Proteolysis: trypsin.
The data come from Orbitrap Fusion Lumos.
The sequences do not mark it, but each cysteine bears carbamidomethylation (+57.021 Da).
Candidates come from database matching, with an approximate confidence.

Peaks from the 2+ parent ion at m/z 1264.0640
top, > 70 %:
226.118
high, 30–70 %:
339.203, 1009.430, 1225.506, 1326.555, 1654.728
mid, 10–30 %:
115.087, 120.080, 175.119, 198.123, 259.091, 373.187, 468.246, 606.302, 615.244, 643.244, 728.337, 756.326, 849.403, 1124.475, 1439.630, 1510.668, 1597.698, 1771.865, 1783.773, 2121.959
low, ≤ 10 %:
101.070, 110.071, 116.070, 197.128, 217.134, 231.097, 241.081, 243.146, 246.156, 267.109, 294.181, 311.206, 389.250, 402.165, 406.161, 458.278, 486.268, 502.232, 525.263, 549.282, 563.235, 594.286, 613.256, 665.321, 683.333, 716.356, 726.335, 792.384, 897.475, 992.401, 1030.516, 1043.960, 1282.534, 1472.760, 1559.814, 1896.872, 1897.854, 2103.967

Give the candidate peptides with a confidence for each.
1. EEFPQIEGSALTTDCGWGCTLR (99%)

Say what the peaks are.
175.119 is y(1); 389.250 is y(3); 549.282 is y(4); 606.302 is y(5); 792.384 is y(6); 849.403 is y(7); 1009.430 is y(8); 1124.475 is y(9); 1225.506 is y(10); 1326.555 is y(11); 1439.630 is y(12); 1510.668 is y(13); 1597.698 is y(14); 1654.728 is y(15); 1783.773 is y(16); 1896.872 is y(17); 2121.959 is y(19); 259.091 is b(2); 406.161 is b(3); 992.401 is y(8)-NH3; 2103.967 is y(19)-H2O; 241.081 is b(2)-H2O; 613.256 is b(5)-H2O; 726.335 is b(6)-H2O; 231.097 is a(2); 198.123 is internal PQ-CO; 226.118 is internal PQ; 339.203 is internal PQI; 373.187 is internal FPQ; 468.246 is internal PQIE; 486.268 is internal FPQI; 502.232 is internal EFPQ; 525.263 is internal PQIEG; 101.070 is Imm-Q; 120.080 is Imm-F

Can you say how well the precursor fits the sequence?
The m/z should be 1264.0650 in theory, so the error is -0.8 ppm.